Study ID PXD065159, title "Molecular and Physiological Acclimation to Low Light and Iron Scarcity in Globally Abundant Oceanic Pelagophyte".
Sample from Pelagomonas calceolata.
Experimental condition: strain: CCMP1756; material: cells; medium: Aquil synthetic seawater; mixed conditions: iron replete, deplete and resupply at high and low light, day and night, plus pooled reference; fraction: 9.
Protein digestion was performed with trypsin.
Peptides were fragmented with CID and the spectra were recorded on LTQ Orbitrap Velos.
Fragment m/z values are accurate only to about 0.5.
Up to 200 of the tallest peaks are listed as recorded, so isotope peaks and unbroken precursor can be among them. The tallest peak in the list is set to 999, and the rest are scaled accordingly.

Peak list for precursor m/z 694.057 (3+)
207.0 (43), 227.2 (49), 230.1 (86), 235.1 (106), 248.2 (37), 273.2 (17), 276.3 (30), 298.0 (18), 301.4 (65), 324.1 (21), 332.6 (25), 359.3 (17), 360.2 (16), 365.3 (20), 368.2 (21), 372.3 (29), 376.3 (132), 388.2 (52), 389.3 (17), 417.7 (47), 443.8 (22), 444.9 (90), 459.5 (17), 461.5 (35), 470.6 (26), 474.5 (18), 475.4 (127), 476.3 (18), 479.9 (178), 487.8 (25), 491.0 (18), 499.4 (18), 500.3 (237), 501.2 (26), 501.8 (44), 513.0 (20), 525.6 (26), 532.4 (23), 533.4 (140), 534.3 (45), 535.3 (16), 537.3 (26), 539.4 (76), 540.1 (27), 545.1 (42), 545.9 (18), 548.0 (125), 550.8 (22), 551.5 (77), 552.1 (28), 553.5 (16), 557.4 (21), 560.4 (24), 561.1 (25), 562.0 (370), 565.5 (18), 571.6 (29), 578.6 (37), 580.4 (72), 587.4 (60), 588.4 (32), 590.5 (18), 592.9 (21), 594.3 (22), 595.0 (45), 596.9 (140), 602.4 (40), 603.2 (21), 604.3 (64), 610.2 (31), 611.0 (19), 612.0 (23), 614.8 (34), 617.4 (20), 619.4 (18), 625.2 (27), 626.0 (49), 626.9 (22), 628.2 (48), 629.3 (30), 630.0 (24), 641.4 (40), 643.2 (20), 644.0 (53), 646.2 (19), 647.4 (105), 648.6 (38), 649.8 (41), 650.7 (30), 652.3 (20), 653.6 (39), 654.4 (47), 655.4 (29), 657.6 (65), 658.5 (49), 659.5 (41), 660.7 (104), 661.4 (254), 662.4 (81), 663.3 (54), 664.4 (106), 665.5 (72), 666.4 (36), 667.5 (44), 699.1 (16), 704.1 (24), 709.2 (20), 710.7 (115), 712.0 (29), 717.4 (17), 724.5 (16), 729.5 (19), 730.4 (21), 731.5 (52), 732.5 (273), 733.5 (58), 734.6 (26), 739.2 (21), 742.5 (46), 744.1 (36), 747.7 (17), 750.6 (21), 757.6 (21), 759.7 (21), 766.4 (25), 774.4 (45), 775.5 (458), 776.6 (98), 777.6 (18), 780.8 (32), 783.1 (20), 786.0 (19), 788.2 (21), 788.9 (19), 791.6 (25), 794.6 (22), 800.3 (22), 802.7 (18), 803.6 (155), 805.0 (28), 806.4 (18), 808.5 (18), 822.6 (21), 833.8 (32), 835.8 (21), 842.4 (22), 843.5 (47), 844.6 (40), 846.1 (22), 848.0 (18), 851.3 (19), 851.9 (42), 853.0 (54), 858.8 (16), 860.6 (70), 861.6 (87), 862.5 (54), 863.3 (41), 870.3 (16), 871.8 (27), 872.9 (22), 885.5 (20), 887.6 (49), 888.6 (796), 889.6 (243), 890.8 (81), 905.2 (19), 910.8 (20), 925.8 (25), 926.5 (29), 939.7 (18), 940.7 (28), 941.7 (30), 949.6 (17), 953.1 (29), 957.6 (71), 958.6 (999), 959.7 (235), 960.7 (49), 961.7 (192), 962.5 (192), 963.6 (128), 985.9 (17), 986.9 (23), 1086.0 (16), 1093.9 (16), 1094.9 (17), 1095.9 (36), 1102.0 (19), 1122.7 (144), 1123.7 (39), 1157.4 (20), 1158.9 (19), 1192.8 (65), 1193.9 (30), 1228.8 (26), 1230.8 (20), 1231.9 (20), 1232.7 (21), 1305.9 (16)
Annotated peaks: y1 +K[+229.1629] (376.3); y2 +V (475.4); y4 +GE (661.4); y5 +A (732.5); y6 +E (861.6); y7 +P (958.6); y7^2 (479.9); y9 +PH (1192.8); y9^2 (596.9); b2 +[+229.1629]-AA (372.3); b3 +Q (500.3); b4 +F (647.4); b5 +Q (775.5); b6 +L (888.6); b6^2 (444.9); b8 +PH (1122.7); b8^2 (562.0); b11^2 +PEA (710.7); b13^2 +GE (803.6); y2 isotope (476.3); b3 isotope (501.2); b4 isotope (648.6); y4 isotope (662.4); y5 isotope (733.5); b5 isotope (776.6); y6 isotope (862.5); b6 isotope (889.6); y7 isotope (959.7); b8 isotope (1123.7); y9 isotope (1193.9)
Top candidate: [+229.1629]-AAQFQLPHPEAGEVK[+229.1629]
ID confidence: secure
Modified residues: a TMT 6/10/11-plex tag on the N-terminus and a TMT 6/10/11-plex tag on K15
Chemical formula: C89[13C]8H152N22[15N]2O26
Monoisotopic mass: 2079.1519 Da
Matched intensity: 49%
Source protein: Eukaryotic translation initiation factor 3 subunit I (PECAL_2P05910, A0A8J2SAB1)
Location: 144-158
Precursor neutral mass: 2079.149 Da
Residues the ladder does not order: A1-A2, P7-H8, G12-E13